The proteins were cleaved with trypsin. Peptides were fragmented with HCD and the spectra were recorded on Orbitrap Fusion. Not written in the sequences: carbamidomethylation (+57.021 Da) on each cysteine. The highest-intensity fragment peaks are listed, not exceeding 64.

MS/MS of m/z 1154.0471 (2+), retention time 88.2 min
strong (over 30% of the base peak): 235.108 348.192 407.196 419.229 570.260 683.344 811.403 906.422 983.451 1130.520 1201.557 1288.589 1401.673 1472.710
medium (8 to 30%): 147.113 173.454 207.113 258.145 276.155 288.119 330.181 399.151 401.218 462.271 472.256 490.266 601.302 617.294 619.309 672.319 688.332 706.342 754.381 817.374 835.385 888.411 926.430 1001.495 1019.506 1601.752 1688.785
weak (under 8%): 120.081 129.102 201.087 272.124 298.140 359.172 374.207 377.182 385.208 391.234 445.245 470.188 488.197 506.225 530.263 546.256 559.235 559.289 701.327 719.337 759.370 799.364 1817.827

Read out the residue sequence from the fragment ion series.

The neutral mass calculated from the precursor m/z 1154.0471 and charge 2+ is 2306.080 Da.

y series | from C-terminus | start H2O + H+ (19.018):
y1 147.113: +128.095 = K
y2 276.155: +129.042 = E
y3 407.196: +131.041 = M
y4 570.260: +163.064 = Y
y5 683.344: +113.084 = L/I
y6 754.381: +71.037 = A
y7 811.403: +57.022 = G
y8 926.430: +115.027 = D
y9 983.451: +57.021 = G
y10 1130.520: +147.069 = F
y11 1201.557: +71.037 = A
y12 1288.589: +87.032 = S
y13 1401.673: +113.084 = L/I
y14 1472.710: +71.037 = A
y15 1601.752: +129.042 = E
y16 1688.785: +87.033 = S
y17 1817.827: +129.042 = E
The whole peptide (MH+) lies 489.26 above the last y ion, matching an unassigned stretch

The b series goes from the N-terminus, and its starting value is a proton (1.007):
b2 235.108: +234.101 = a gap (could be A + Y, or F + S, or H + P, in either order)
b3 348.192: +113.084 = L/I
b4 419.229: +71.037 = A
b5 490.266: +71.037 = A
b6 619.309: +129.043 = E
b7 706.342: +87.033 = S
b8 835.385: +129.043 = E
b9 906.422: +71.037 = A
b10 1019.506: +113.084 = L/I

Reading, N- to C-terminus: [gap 234.101]LAAESEALSAFGDGALYMEK (unresolved stretches are given as masses). Leu and Ile weigh the same, so both are written L.

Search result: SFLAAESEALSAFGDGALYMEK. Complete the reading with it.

SF weighs 234.100, for the gap of 234.101.
Whole peptide: calculated 2306.078 Da, measured 2306.080.

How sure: secure
Assignments:
- y12+, 1288.59
- y9+, 983.45
- y10+, 1130.52
- y4+, 570.26
- b3+, 348.19
- y7+, 811.40
- y11+, 1201.56
- y3+, 407.20
- b2+, 235.11
- y13+, 1401.67
- y5+, 683.34
- b4+, 419.23
- y14+, 1472.71
- b9+, 906.42
- b5+, 490.27
- b6+, 619.31
- y2+, 276.16
- a2+, 207.11
- b5-H2O+, 472.26
- b9-H2O+, 888.41
- b4-H2O+, 401.22
- b8-H2O+, 817.37
- b7-H2O+, 688.33
- b6-H2O+, 601.30
- y16+, 1688.79
- b8+, 835.39
- y8+, 926.43
- y1+, 147.11
- y2-H2O+, 258.15
- a5+, 462.27
- b10+, 1019.51
- internal AES, 288.12
- y15+, 1601.75
- b3-H2O+, 330.18
- b7+, 706.34
- b10-H2O+, 1001.50
- y6+, 754.38
- internal LAAE, 385.21
- y1-H2O+, 129.10
- internal AAE, 272.12
- Imm-F, 120.08
- internal AE, 201.09
- y17+, 1817.83
- a4+, 391.23